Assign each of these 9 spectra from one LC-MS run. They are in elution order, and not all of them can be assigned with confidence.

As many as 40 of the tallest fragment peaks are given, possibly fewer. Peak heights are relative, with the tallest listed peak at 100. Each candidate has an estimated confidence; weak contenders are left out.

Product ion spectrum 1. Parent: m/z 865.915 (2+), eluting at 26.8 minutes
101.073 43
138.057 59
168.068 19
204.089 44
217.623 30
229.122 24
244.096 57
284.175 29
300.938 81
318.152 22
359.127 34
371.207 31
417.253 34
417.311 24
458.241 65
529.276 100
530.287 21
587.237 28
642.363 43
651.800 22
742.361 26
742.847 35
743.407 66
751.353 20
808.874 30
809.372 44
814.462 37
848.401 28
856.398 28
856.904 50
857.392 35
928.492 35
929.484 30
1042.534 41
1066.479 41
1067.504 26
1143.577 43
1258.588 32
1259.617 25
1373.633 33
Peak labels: y5+ (529.276); y7+ (743.407); y4+ (458.241); internal-DQ (244.096); precursor-NH3++ (856.904); y15++ isotope (809.372); y11+ (1143.577); immonium Q (101.073); y6+ (642.363); y10+ (1042.534); y8+ (814.462); y14-NH3++ (742.847); y9+ (928.492); y13+ (1373.633); y3+ (371.207); y15++ (808.874); y2+ (284.175); b5+ (587.237); precursor-H2O++ (856.398); y14-H2O++ (742.361); b2+ (229.122); y14++ (751.353)
Potential peptides:
#1 IDQDDTNNATLASSHK picked at isotope +1, 0.99
Matched intensity: 60%

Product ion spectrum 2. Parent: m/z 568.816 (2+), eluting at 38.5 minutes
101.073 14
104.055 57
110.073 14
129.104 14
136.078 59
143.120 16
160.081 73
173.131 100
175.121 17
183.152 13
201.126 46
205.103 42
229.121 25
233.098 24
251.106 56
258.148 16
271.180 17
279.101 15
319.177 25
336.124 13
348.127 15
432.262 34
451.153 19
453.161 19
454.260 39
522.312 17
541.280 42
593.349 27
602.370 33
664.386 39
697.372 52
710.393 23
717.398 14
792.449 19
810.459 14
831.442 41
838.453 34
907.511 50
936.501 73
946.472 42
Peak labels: a2+ (173.131); y9+ (936.501); immonium Y (136.078); b2+ (201.126); y6+ (664.386); y5+ (593.349); y7+ (792.449); y1+ (175.121); y4+ (522.312); b3+ (258.148); immonium Q (101.073)
Potential peptides:
#1 SLGSQAAYIAR, 0.99
Matched intensity: 33%

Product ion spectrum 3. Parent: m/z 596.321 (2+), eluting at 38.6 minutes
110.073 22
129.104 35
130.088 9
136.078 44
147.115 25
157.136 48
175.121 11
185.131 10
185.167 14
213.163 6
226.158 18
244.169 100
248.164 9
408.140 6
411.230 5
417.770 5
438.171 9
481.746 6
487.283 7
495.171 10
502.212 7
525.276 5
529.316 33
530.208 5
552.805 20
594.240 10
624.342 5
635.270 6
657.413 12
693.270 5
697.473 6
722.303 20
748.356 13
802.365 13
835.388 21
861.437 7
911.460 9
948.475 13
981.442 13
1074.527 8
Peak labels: y2+ (244.169); y1-H2O+ (129.104); y1+ (147.115); immonium H (110.073); b7+ (835.388); b6+ (722.303); y2-H2O+ (226.158); b8+ (948.475); b5+ (594.240); b4+ (495.171); y1-NH3+ (130.088); y6+ (697.473); y7++ (417.770)
Potential peptides:
#1 N(-nh3)MEHVQIIPK, 0.70
#2 something unlisted, 0.30

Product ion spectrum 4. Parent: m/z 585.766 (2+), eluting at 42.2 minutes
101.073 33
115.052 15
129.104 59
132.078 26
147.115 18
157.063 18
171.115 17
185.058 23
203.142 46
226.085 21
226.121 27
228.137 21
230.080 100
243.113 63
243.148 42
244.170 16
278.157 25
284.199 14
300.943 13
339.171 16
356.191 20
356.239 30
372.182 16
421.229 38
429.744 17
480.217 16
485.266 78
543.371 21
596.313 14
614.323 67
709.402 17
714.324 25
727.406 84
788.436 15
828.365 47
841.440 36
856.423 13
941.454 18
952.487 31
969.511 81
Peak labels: b2+ (230.080); y1-H2O+ (129.104); y7+ (828.365); y6+ (714.324); y2+ (278.157); y8+ (941.454); y1+ (147.115); y4+ (480.217)
Potential peptides:
#1 NN(deam)INSFSDMK, 0.75
#2 N(deam)NINSFSDMK, 0.25
The peaks do not settle the modification site.

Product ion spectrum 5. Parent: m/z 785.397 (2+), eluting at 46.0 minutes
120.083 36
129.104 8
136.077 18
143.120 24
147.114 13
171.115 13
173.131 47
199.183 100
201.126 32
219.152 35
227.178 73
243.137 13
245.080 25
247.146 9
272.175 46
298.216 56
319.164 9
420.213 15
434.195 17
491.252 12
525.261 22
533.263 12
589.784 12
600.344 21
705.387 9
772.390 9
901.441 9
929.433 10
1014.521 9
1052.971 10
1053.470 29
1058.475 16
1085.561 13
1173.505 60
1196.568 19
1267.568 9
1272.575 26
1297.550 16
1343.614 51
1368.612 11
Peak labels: a2+ (199.183); b2+ (227.178); y11+ (1173.505); b3+ (298.216); y13+ (1343.614); y12+ (1272.575); internal-DE (245.080); internal-AV-CO (143.120); y4+ (434.195); y10+ (1058.475); internal-EI (243.137); y1+ (147.114); internal-AV (171.115); y5+ (533.263); y9+ (929.433); y3+ (319.164); y1-H2O+ (129.104)
Potential peptides:
#1 LIAVDEN(-nh3)GEIVDGDK, 0.70
#2 something unlisted, 0.30

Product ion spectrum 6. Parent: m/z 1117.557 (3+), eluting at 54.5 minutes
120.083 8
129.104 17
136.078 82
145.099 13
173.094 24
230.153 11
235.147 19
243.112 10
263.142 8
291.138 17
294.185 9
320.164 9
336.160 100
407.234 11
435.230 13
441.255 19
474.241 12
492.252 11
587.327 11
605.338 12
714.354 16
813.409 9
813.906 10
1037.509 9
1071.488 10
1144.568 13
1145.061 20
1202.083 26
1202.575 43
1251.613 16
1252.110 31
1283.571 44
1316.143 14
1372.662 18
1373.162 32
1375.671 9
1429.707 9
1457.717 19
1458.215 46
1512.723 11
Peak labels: b3+ (336.160); immonium Y (136.078); y26++ isotope (1458.215); y11+ (1283.571); y21++ isotope (1202.575); y24++ isotope (1373.162); y22++ isotope (1252.110); y21++ (1202.083); b2+ (173.094); y20++ isotope (1145.061); y3+ (441.255); y26++ (1457.717); internal-YV-CO (235.147); y24++ (1372.662); y1-H2O+ (129.104); y6+ (714.354); y22++ (1251.613); b4+ (435.230); y20++ (1144.568); a2+ (145.099); b5-H2O+ (474.241); b6+ (605.338); b5+ (492.252); internal-TK (230.153); y13+ (1512.723); b6-H2O+ (587.327); a4+ (407.234); y14++ isotope (813.906); y9+ (1071.488); internal-NQ (243.112); y14++ (813.409); y2+ (294.185); internal-YVG (320.164); immonium F (120.083); internal-YV (263.142)
Potential peptides:
#1 TAYVGLNQVDSQNSFVITKPDNQDSADFFK picked at isotope +2, 0.70
#2 TAYVGLNQVDSQN(deam)SFVITKPDNQDSADFFK picked at isotope +1, 0.15
#3 something unlisted, 0.15
Deamidation and a 13C precursor both add about 1 Da.

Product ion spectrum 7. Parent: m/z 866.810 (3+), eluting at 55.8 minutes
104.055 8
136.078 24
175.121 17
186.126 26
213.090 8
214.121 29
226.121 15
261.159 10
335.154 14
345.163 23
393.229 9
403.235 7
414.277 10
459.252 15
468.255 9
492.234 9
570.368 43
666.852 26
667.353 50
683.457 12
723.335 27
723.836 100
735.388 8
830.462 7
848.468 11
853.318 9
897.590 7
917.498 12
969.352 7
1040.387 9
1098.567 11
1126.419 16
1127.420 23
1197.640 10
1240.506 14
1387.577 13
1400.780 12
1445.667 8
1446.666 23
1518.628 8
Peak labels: y5+ (570.368); immonium Y (136.078); b10-H2O++ (459.252); y13+ (1400.780); b10-H2O+ (917.498); y6+ (683.457); b11+ (1098.567); b9+ (848.468); y2+ (261.159); b12+ (1197.640); b4+ (393.229); b10++ (468.255); b8+ (735.388); b9-H2O+ (830.462); y8+ (897.590)
Potential peptides:
#1 HAIAPTGSISYVN(deam)DTTATLLPIVNK picked at isotope +1, 0.90
Matched intensity: 29%

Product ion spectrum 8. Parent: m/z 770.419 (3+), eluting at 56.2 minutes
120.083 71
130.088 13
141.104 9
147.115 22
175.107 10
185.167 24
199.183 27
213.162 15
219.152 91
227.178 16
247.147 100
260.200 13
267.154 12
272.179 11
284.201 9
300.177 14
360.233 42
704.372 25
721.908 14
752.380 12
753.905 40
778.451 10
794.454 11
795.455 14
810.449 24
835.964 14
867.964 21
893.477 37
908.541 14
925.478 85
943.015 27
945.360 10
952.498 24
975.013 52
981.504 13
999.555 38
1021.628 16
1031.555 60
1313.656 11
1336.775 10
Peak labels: b2+ (247.147); a2+ (219.152); y16++ (925.478); immonium F (120.083); y18++ (1031.555); y17++ (975.013); b3+ (360.233); y13++ (753.905); y18-CH4SO++ (999.555); y16-CH4SO++ (893.477); y17-CH4SO++ (943.015); y12++ (704.372); internal-VL-CO (185.167); y14++ (810.449); y15++ (867.964); internal-VL (213.162); y13-CH4SO++ (721.908); y15-CH4SO++ (835.964); y14-CH4SO++ (778.451)
Potential peptides:
#1 FVLVDDIVTNRPNVASVM(ox)FR picked at isotope +1, 0.90
Matched intensity: 73%

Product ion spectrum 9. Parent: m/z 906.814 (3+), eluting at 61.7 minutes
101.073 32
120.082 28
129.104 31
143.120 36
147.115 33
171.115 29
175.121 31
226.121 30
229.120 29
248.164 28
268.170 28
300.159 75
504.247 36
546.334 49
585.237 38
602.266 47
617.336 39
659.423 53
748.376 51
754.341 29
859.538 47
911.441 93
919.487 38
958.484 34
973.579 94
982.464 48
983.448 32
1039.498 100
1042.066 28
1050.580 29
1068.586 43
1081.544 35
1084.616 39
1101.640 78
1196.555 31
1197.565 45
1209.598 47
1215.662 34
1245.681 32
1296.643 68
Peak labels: y9+ (973.579); y10+ (1101.640); b3+ (300.159); y6+ (659.423); y5+ (546.334); b6+ (602.266); y8+ (859.538); y22++ (1209.598); y10-NH3+ (1084.616); b6-NH3+ (585.237); y1+ (147.115); immonium Q (101.073); y1-H2O+ (129.104); b2+ (229.120); y2+ (248.164)
Potential peptides:
#1 IDAMGNPQLTM(ox)NTNVQNSLLNALTK picked at isotope +1, 0.65
#2 IDAM(ox)GNPQLTMNTNVQNSLLNALTK picked at isotope +1, 0.10
#3 IDAMGNP(ox)QLTMNTNVQNSLLNALTK picked at isotope +1, 0.05
#4 something unlisted, 0.20
The peaks do not settle the modification site.

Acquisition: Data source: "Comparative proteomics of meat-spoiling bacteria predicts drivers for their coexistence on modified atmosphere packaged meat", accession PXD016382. Sample details: material: bacterial cells; medium: meat simulation medium; time: exponential growth phase. Proteolysis: trypsin. Which instrument and fragmentation? Q Exactive HF-X and HCD.